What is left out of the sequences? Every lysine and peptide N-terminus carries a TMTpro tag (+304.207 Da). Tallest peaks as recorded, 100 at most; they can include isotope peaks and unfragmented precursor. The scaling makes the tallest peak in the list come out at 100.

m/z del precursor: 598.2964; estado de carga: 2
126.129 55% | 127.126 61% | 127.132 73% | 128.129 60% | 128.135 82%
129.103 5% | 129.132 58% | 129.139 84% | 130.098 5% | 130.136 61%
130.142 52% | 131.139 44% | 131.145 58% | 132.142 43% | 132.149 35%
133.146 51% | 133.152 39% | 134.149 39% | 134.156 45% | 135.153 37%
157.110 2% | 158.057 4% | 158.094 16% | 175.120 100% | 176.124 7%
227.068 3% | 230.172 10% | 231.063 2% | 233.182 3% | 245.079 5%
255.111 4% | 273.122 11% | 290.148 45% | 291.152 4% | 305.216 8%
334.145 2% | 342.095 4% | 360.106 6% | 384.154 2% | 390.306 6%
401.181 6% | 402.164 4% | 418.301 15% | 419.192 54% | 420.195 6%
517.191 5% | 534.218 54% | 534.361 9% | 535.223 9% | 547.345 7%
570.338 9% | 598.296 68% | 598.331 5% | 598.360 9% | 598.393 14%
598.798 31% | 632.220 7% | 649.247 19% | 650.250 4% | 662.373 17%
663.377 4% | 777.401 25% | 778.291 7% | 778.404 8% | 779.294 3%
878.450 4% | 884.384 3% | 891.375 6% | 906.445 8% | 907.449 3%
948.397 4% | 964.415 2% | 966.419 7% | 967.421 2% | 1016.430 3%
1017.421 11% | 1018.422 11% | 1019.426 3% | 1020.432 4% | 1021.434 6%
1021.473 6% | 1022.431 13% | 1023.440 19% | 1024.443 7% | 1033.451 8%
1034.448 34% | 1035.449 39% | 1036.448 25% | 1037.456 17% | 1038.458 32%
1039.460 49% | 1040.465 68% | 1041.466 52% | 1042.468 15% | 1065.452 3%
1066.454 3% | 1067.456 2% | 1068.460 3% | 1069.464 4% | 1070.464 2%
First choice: LEDDEDR
Estimated confidence: 99%
Close rivals: none found
Modifications: only the fixed ones
Molecular formula: C42[13C]7H79N11[15N]2O21
Calculated monoisotopic mass: 1194.5689 Da
Error: +7.8 ppm
Intensity explained: 73%
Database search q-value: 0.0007
Species: Mus musculus
Order not shown by the fragments: none
Annotation:
tag reporter 126.129
tag reporter 127.126
tag reporter 127.132
tag reporter 128.129
tag reporter 128.135
tag reporter 129.132
tag reporter 129.139
tag reporter 130.136
tag reporter 130.142
tag reporter 131.139
tag reporter 131.145
tag reporter 132.142
tag reporter 132.149
tag reporter 133.146
tag reporter 133.152
tag reporter 134.149
tag reporter 134.156
tag reporter 135.153
y1-H2O 157.110
y1-NH3 158.094
y1 175.120
y1 isotope 176.124
int. ED-H2O 227.068
int. DD 231.063
int. ED 245.079
y2-NH3 273.122
y2 290.148
y2 isotope 291.152
tag ion 305.216
int. EDD-H2O 342.095
int. EDD 360.106
a1 390.306
y3-H2O 401.181
y3-NH3 402.164
b1 418.301
y3 419.192
y3 isotope 420.195
y4-NH3 517.191
y4 534.218
y4 isotope 535.223
b2 547.345
precursor++ 598.296
y5-NH3 632.220
y5 649.247
y5 isotope 650.250
b3 662.373
b3 isotope 663.377
b4 777.401
y6 778.291
b4 isotope 778.404
y6 isotope 779.294
a5 878.450
b5 906.445
b5 isotope 907.449
b6 1021.473

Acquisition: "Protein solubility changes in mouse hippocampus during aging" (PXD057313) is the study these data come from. Organism(s): Mus musculus. The sample: run type: fraction series; material: hippocampus; fraction: 8. Enzyme used for proteolysis: trypsin. The measurements used Orbitrap Exploris 480 as the mass spectrometer and HCD for fragmentation.